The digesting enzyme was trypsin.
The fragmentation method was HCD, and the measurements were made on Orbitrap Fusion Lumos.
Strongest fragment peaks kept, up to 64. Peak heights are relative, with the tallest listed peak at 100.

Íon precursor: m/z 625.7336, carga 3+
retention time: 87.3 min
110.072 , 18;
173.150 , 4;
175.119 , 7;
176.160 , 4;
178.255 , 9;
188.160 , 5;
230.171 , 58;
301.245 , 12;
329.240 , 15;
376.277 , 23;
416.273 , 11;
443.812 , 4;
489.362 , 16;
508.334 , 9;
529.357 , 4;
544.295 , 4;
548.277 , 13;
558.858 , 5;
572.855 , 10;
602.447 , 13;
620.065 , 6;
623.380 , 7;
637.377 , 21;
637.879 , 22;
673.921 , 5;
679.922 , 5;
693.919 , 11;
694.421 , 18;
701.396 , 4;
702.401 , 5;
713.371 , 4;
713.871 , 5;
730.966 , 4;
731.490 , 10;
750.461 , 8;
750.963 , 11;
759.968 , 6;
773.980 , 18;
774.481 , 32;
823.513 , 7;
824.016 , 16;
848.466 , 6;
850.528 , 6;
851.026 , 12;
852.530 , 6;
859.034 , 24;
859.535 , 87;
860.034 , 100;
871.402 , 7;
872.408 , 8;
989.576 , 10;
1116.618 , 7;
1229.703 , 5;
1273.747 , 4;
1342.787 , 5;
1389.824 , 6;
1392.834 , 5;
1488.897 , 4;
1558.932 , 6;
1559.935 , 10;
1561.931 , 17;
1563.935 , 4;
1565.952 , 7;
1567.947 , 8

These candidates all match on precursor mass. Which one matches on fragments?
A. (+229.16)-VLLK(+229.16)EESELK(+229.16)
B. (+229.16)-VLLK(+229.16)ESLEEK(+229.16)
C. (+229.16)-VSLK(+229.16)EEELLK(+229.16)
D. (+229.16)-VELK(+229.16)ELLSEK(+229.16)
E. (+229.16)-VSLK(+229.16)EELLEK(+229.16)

Answer: C
The number of matched b and y ions is 6 for A, 4 for B, 17 for C, 4 for D and 12 for E.

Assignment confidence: 0.99
Marked peaks: 230.171 [cleaved tag], 774.481 [y9^2+ iso1], 376.277 [y1], 637.879 [b7^2+ iso1], 637.377 [b7^2+], 694.421 [b8^2+ iso1], 773.980 [y9^2+], 489.362 [y2], 329.240 [b1], 602.447 [y3], 301.245 [a1], 416.273 [b2], 693.919 [b8^2+], 750.963 [b9^2+ iso1], 989.576 [y6], 572.855 [b6^2+], 731.490 [y4], 508.334 [b5^2+], 750.461 [b9^2+], 673.921 [y7^2+], 443.812 [b4^2+], 529.357 [b3], 1273.747 [b7]